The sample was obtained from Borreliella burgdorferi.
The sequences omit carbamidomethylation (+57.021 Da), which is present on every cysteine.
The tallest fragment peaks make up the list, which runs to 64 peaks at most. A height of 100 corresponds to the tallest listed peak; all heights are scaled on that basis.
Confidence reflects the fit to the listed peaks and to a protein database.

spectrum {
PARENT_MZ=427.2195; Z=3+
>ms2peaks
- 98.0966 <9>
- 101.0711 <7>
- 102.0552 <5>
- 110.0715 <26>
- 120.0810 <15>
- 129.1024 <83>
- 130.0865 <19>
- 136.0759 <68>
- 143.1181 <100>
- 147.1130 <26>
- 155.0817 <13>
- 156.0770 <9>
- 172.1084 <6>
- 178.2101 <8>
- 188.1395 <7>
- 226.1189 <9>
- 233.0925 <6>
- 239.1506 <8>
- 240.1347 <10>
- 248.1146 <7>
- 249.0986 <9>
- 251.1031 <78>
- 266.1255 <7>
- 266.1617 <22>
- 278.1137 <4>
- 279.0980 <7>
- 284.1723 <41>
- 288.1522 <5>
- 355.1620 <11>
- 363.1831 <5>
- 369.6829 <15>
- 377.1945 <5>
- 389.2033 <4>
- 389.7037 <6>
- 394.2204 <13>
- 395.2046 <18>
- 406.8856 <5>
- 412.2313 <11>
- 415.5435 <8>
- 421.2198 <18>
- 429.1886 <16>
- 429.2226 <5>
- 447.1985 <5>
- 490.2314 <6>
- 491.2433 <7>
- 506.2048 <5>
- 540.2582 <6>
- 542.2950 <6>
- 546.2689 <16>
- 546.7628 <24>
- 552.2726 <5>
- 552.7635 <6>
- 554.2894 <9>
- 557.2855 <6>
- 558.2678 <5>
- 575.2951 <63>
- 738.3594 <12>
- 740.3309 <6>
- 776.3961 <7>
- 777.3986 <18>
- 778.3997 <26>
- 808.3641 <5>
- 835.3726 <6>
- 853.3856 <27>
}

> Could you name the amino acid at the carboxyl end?
K (lysine).

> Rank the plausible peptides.
IANKN[+0.9840]YEDALK (0.85)

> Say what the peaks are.
147.1130 y1, 575.2951 y5, 288.1522 y5^2+, 738.3594 y6, 369.6829 y6^2+, 853.3856 y7, 491.2433 y8^2+, 129.1024 y1-18, 130.0865 y1-17, 557.2855 y5-18, 558.2678 y5-17, 835.3726 y7-18, 429.1886 int EDAL, 102.0552 imm. E, 136.0759 imm. Y

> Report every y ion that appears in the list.
y1, y5, y6, y7 and y8.